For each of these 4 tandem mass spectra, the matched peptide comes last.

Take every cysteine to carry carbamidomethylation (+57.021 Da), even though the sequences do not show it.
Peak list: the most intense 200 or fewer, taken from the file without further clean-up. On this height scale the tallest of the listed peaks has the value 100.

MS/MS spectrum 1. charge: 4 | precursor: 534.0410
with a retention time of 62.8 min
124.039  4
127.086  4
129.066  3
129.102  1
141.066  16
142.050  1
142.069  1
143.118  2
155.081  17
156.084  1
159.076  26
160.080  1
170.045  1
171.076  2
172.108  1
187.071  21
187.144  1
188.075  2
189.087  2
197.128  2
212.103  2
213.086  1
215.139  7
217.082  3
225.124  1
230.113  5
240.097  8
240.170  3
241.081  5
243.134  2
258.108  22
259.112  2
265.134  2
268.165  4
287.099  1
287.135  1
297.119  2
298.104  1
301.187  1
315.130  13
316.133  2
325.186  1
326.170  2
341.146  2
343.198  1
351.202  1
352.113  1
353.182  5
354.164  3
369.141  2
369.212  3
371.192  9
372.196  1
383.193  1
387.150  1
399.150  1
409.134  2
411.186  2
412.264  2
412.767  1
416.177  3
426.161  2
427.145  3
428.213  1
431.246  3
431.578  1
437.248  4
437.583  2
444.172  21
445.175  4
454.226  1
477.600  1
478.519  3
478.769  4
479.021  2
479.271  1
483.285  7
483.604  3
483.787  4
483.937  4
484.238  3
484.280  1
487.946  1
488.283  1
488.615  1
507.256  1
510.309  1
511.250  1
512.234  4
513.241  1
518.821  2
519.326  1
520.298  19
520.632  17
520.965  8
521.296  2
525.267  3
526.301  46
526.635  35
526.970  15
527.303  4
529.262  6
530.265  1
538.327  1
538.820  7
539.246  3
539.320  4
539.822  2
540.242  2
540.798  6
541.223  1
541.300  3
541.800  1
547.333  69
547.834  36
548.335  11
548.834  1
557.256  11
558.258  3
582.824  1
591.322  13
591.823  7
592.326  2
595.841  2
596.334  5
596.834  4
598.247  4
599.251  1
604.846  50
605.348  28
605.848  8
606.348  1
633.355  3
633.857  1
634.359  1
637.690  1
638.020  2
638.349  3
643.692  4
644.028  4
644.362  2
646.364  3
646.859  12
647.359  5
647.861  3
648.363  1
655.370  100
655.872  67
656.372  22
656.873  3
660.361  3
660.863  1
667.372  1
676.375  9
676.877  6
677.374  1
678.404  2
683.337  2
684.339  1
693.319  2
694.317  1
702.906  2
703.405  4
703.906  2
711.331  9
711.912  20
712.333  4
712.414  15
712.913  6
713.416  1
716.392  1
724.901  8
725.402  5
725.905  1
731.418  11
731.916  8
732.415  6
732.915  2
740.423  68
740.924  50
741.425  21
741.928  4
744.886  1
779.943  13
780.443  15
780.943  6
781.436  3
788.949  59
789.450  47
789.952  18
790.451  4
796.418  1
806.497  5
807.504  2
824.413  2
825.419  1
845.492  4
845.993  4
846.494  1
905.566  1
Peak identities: 301.187 -> y3 +GPK, 412.264 -> y7++, 518.821 -> y9++ +NV, 547.333 -> y10++ +G, 604.846 -> y11++ +D, 655.370 -> y12++ +T, 437.248 -> y12+++, 711.912 -> y13++ +L, 740.423 -> y14++ +G, 788.949 -> y15++ +P, 526.301 -> y15+++, 845.492 -> y16++ +I, 187.071 -> b2 +GE, 315.130 -> b3 +Q, 444.172 -> b4 +E, 557.256 -> b5 +I, 711.331 -> b7 +PG, 824.413 -> b8 +L, 129.102 -> y1-H2O, 806.497 -> y7-NH3, 905.566 -> y8-NH3, 510.309 -> y9-NH3++, 538.820 -> y10-NH3++, 595.841 -> y11-H2O++, 596.334 -> y11-NH3++, 646.364 -> y12-H2O++, 646.859 -> y12-NH3++, 702.906 -> y13-H2O++, 703.405 -> y13-NH3++, 731.418 -> y14-H2O++, 779.943 -> y15-H2O++, 780.443 -> y15-NH3++, 297.119 -> b3-H2O, 298.104 -> b3-NH3, 426.161 -> b4-H2O, 427.145 -> b4-NH3, 539.246 -> b5-H2O, 693.319 -> b7-H2O, 159.076 -> a2, 287.135 -> a3, 416.177 -> a4, 529.262 -> a5, 683.337 -> a7, 796.418 -> a8, 127.086 -> internal PG-CO, 155.081 -> internal PG, 187.144 -> internal LT-CO, 189.087 -> internal TD-CO, 197.128 -> internal VP, 215.139 -> internal LT, 217.082 -> internal TD, 225.124 -> internal EI-H2O, 230.113 -> internal EQ-CO, 240.097 -> internal EQ-H2O, 243.134 -> internal EI, 258.108 -> internal EQ, 268.165 -> internal IPG, 287.099 -> internal DGN, 353.182 -> internal QEI-H2O, 369.141 -> internal EQE-H2O, 369.212 -> internal PGLT, 371.192 -> internal QEI, 387.150 -> internal EQE, 484.238 -> internal PGLTD, 156.084 -> internal PG isotope, 160.080 -> a2 isotope, 188.075 -> b2 isotope, 259.112 -> internal EQ isotope, 316.133 -> b3 isotope, 372.196 -> internal QEI isotope, 412.767 -> y7++ isotope, 437.583 -> y12+++ isotope, 445.175 -> b4 isotope, 519.326 -> y9++ isotope, 526.635 -> y15+++ isotope, 526.970 -> y15+++ 2nd isotope, 527.303 -> y15+++ 3rd isotope, 530.265 -> a5 isotope, 539.320 -> y10-NH3++ isotope, 539.822 -> y10-NH3++ 2nd isotope, 547.834 -> y10++ isotope, 548.335 -> y10++ 2nd isotope, 548.834 -> y10++ 3rd isotope, 558.258 -> b5 isotope, 596.834 -> y11-NH3++ isotope, 605.348 -> y11++ isotope, 605.848 -> y11++ 2nd isotope, 606.348 -> y11++ 3rd isotope, 647.359 -> y12-NH3++ isotope, 647.861 -> y12-NH3++ 2nd isotope, 648.363 -> y12-NH3++ 3rd isotope, 655.872 -> y12++ isotope, 656.372 -> y12++ 2nd isotope, 656.873 -> y12++ 3rd isotope, 684.339 -> a7 isotope, 694.317 -> b7-H2O isotope, 703.906 -> y13-NH3++ isotope, 712.333 -> b7 isotope, 712.414 -> y13++ isotope, 712.913 -> y13++ 2nd isotope, 713.416 -> y13++ 3rd isotope, 731.916 -> y14-H2O++ isotope, 732.415 -> y14-H2O++ 2nd isotope, 732.915 -> y14-H2O++ 3rd isotope, 740.924 -> y14++ isotope, 741.425 -> y14++ 2nd isotope, 741.928 -> y14++ 3rd isotope, 780.943 -> y15-NH3++ isotope, 789.450 -> y15++ isotope, 789.952 -> y15++ 2nd isotope, 790.451 -> y15++ 3rd isotope, 807.504 -> y7-NH3 isotope, 825.419 -> b8 isotope, 845.993 -> y16++ isotope, 846.494 -> y16++ 2nd isotope
Proposed sequence: GEQEIPGLTDGNVPRRLGPK, very strong
Calculated mass: 2132.1338 Da; Intensity explained: 82%; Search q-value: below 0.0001; From protein: 40S ribosomal protein S6 (LOC113503306, A0A7E5WJQ8); Neutral mass: 2132.135 Da; Order not fixed by the main ion series: G1-E2, N12-V13, P14-L17, G18-K20

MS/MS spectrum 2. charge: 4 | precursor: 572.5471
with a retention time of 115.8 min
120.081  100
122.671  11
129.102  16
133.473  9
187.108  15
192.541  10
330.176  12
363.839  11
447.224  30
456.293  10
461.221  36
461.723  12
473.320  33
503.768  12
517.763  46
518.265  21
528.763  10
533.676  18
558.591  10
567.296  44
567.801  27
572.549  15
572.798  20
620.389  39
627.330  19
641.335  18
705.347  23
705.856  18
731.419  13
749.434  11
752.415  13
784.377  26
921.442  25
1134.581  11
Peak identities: 473.320 -> y4, 620.389 -> y5 +F, 749.434 -> y6 +E, 627.330 -> y10++, 784.377 -> b6, 921.442 -> b7 +H, 461.221 -> b7++, 517.763 -> b8++ +L, 567.296 -> b9++ +V, 705.347 -> b11++ +FE, 129.102 -> y1-H2O, 456.293 -> y4-NH3, 731.419 -> y6-H2O, 572.549 -> prec++++, 120.081 -> F immonium, 461.723 -> b7++ isotope, 518.265 -> b8++ isotope, 567.801 -> b9++ isotope, 572.798 -> prec++++ isotope, 705.856 -> b11++ isotope
Proposed sequence: FDARFFHLVFEEEFGRIK, strong
Calculated mass: 2286.1586 Da; Intensity explained: 75%; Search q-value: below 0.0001; From protein: Eukaryotic translation initiation factor 3 subunit I (LOC113494477, A0A7E5VK21); Neutral mass: 2286.159 Da; Order not fixed by the main ion series: F1-F6, F10-E11, G15-K18

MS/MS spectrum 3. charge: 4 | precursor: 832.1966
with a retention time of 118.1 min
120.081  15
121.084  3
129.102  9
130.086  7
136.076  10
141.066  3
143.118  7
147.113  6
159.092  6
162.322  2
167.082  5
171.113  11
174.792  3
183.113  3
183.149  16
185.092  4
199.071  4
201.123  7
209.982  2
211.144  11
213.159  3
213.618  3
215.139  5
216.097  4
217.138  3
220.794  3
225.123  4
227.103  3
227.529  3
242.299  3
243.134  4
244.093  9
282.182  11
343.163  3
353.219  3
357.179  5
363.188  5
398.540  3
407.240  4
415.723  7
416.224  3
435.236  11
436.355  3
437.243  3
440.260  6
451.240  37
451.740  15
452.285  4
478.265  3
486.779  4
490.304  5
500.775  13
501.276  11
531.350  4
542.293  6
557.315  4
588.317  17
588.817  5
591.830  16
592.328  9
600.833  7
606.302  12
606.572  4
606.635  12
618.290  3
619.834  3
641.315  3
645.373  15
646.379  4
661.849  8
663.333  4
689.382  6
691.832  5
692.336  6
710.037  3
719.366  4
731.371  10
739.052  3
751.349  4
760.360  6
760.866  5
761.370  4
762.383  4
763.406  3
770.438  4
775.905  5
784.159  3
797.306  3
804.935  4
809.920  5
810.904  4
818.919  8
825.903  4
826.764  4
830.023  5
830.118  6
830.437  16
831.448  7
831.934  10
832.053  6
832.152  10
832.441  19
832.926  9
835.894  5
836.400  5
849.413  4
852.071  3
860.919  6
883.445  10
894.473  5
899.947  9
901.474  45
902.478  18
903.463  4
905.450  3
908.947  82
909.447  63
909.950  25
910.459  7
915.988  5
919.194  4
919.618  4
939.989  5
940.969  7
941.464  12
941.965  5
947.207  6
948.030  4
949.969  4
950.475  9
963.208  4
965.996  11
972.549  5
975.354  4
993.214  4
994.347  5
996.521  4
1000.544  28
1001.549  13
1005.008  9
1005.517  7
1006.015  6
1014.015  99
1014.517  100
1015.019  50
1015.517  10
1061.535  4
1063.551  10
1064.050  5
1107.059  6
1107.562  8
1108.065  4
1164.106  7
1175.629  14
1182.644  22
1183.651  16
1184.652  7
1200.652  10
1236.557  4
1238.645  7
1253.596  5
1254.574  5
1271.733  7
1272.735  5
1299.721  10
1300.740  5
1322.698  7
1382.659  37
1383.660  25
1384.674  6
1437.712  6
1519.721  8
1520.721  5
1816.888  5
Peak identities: 147.113 -> y1 +K, 363.188 -> y3 +TD, 894.473 -> y7, 1382.659 -> y11, 691.832 -> y11++, 1519.721 -> y12 +H, 760.360 -> y12++, 1816.888 -> y15 +PSL, 908.947 -> y15++, 606.302 -> y15+++, 1014.015 -> y17++ +PL, 1063.551 -> y18++ +V, 1107.059 -> y19++ +S, 618.290 -> b5, 731.371 -> b6 +L, 830.437 -> b7 +V, 415.723 -> b7++, 901.474 -> b8 +A, 451.240 -> b8++, 1000.544 -> b9 +V, 500.775 -> b9++, 557.315 -> b10++ +L, 1200.652 -> b11 +S, 600.833 -> b11++, 1299.721 -> b12 +V, 972.549 -> b18++, 129.102 -> y1-H2O, 130.086 -> y1-NH3, 751.349 -> y12-H2O++, 899.947 -> y15-H2O++, 1005.008 -> y17-H2O++, 357.179 -> b6-H2O++, 1182.644 -> b11-H2O, 591.830 -> b11-H2O++, 1271.733 -> a12, 143.118 -> internal VA-CO, 167.082 -> internal PS-H2O, 171.113 -> internal VA, 183.113 -> internal LS-H2O, 183.149 -> internal PL-CO, 185.092 -> internal PS, 201.123 -> internal LS, 211.144 -> internal PL, 213.159 -> internal VL, 227.103 -> internal PE, 435.236 -> internal PSLH, 645.373 -> internal PLPSLH, 120.081 -> F immonium, 121.084 -> F immonium isotope, 416.224 -> b7++ isotope, 451.740 -> b8++ isotope, 501.276 -> b9++ isotope, 592.328 -> b11-H2O++ isotope, 606.635 -> y15+++ isotope, 646.379 -> internal PLPSLH isotope, 692.336 -> y11++ isotope, 760.866 -> y12++ isotope, 761.370 -> y12++ 2nd isotope, 902.478 -> b8 isotope, 909.447 -> y15++ isotope, 909.950 -> y15++ 2nd isotope, 910.459 -> y15++ 3rd isotope, 1001.549 -> b9 isotope, 1005.517 -> y17-H2O++ isotope, 1006.015 -> y17-H2O++ 2nd isotope, 1014.517 -> y17++ isotope, 1015.019 -> y17++ 2nd isotope, 1015.517 -> y17++ 3rd isotope, 1064.050 -> y18++ isotope, 1107.562 -> y19++ isotope, 1108.065 -> y19++ 2nd isotope, 1183.651 -> b11-H2O isotope, 1184.652 -> b11-H2O 2nd isotope, 1272.735 -> a12 isotope, 1383.660 -> y11 isotope, 1384.674 -> y11 2nd isotope, 1520.721 -> y12 isotope
Proposed sequence: MACRVLVAVLSVPLPSLHPEFDRFVETDK, strong
Calculated mass: 3324.7363 Da; Intensity explained: 69%; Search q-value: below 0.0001; From protein: Eukaryotic translation initiation factor 3 subunit A (LOC113502878, A0A7E5WI27); Neutral mass: 3324.757 Da; Order not fixed by the main ion series: M1-V5, P13-L14, P15-L17, P19-D22, R23-E26, T27-D28

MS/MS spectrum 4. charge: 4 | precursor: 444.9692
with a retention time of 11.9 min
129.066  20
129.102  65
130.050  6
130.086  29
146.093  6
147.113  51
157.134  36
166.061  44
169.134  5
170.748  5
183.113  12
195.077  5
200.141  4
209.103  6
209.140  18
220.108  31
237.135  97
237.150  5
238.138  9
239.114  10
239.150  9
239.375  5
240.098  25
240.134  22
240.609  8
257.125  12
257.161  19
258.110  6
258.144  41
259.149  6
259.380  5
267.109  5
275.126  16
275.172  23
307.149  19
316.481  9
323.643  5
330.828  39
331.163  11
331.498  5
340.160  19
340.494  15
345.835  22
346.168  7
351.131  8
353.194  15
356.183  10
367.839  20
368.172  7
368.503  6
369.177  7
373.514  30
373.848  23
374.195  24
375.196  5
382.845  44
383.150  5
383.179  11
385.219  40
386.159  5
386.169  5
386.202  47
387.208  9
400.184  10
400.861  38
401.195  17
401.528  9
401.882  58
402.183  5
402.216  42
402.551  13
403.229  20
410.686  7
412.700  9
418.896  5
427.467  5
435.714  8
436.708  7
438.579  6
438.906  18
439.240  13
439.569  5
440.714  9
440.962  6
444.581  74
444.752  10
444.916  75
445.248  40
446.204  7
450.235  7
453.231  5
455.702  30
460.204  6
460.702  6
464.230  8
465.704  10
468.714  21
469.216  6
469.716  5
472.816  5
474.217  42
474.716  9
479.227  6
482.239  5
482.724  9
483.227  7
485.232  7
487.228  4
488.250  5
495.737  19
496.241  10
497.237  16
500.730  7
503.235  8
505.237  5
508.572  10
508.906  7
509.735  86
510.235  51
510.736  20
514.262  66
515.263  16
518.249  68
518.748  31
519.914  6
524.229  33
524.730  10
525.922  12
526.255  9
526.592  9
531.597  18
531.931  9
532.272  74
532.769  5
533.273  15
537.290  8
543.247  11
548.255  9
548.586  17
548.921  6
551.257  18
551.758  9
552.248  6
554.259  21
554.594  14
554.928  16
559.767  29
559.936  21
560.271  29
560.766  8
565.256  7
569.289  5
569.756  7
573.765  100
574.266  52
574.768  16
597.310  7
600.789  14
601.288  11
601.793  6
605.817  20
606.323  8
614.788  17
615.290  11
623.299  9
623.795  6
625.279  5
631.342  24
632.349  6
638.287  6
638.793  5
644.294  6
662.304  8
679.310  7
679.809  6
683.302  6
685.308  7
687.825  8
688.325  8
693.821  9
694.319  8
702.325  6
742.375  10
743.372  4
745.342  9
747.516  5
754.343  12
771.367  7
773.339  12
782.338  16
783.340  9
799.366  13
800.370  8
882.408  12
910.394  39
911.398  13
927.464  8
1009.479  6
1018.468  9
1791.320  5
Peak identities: 147.113 -> y1 +K, 275.172 -> y2 +Q, 403.229 -> y3 +Q, 532.272 -> y4 +E, 631.342 -> y5 +V, 495.737 -> y8++ +CAQ, 559.936 -> y13+++, 237.135 -> b2 +VH, 374.195 -> b3 +H, 503.235 -> b4 +E, 474.217 -> b7++ +QRC, 316.481 -> b7+++, 1018.468 -> b8 +A, 509.735 -> b8++, 340.160 -> b8+++, 573.765 -> b9++ +Q, 382.845 -> b9+++, 623.299 -> b10++ +V, 687.825 -> b11++ +E, 129.102 -> y1-H2O, 130.086 -> y1-NH3, 257.161 -> y2-H2O, 258.144 -> y2-NH3, 385.219 -> y3-H2O, 386.202 -> y3-NH3, 514.262 -> y4-H2O, 742.375 -> y6-NH3, 487.228 -> y8-NH3++, 693.821 -> y11-NH3++, 356.183 -> b3-H2O, 307.149 -> b5-H2O++, 465.704 -> b7-NH3++, 500.730 -> b8-H2O++, 565.256 -> b9-NH3++, 614.788 -> b10-NH3++, 679.310 -> b11-NH3++, 209.140 -> a2, 440.714 -> prec-NH3++++, 239.114 -> internal HE-CO, 240.098 -> internal EQ-H2O, 257.125 -> internal QQ, 258.110 -> internal EQ, 267.109 -> internal HE, 275.126 -> internal HH, 386.169 -> internal EQQ, 485.232 -> internal QVEQ, 238.138 -> b2 isotope, 259.149 -> y2-NH3 isotope, 340.494 -> b8+++ isotope, 375.196 -> b3 isotope, 383.179 -> b9+++ isotope, 387.208 -> y3-NH3 isotope, 440.962 -> prec-NH3++++ isotope, 474.716 -> b7++ isotope, 496.241 -> y8++ isotope, 510.235 -> b8++ isotope, 510.736 -> b8++ 2nd isotope, 515.263 -> y4-H2O isotope, 533.273 -> y4 isotope, 560.271 -> y13+++ isotope, 574.266 -> b9++ isotope, 574.768 -> b9++ 2nd isotope, 615.290 -> b10-NH3++ isotope, 623.795 -> b10++ isotope, 632.349 -> y5 isotope, 679.809 -> b11-NH3++ isotope, 688.325 -> b11++ isotope, 694.319 -> y11-NH3++ isotope, 743.372 -> y6-NH3 isotope
Proposed sequence: VHHEQRCAQVEQQK, very strong
Calculated mass: 1775.8485 Da; Intensity explained: 46%; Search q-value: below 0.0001; From protein: Nuclear pore complex protein (LOC113505821, A0A7E5WVA0); Neutral mass: 1775.848 Da; Order not fixed by the main ion series: Q5-R6

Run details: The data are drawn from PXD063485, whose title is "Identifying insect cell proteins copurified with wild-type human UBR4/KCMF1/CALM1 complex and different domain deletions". Sample species: Trichoplusia ni. Conditions of this sample: strain: High Five cells; material: purified recombinant human UBR4/KCMF1/CALM1 complex with copurified insect proteins; extract: HisTrap affinity and size-exclusion purification. The enzyme used for digestion was trypsin. How were the spectra acquired? On Orbitrap Exploris 480, using HCD.